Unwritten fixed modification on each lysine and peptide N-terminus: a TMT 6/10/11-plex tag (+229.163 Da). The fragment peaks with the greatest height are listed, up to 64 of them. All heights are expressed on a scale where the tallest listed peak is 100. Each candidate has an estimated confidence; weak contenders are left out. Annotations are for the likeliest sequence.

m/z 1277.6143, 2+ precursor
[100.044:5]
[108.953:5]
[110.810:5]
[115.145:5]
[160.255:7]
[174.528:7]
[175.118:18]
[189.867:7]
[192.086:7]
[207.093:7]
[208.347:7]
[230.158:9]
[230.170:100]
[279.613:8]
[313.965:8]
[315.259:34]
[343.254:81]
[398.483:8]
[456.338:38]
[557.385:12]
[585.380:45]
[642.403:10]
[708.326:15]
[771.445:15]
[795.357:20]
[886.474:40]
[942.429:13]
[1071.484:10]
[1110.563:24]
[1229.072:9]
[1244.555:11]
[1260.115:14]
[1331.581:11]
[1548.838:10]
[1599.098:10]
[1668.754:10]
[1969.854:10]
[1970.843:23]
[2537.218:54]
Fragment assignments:
y1	175.12
whole tag	230.17
a1	315.26
b1	343.25
b2	456.34
a3	557.39
b3	585.38
b4	642.40
y7	708.33
b5	771.45
y8	795.36
b6	886.47
y9	942.43
b8	1110.56
y12	1244.56
y13	1331.58
y16	1668.75
y19	1969.85
First choice: LLEGEDAH[+15.9949]LSSSQFSSGSQSSR
Confidence: 0.75
Observed mass: 2553.214 Da

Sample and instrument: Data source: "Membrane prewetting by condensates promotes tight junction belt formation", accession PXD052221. This one is from Canis lupus familiaris. Conditions of this sample: strain: MDCK-II. Enzyme used for proteolysis: trypsin. The mass spectrometer used for acquisition was Orbitrap Fusion Lumos.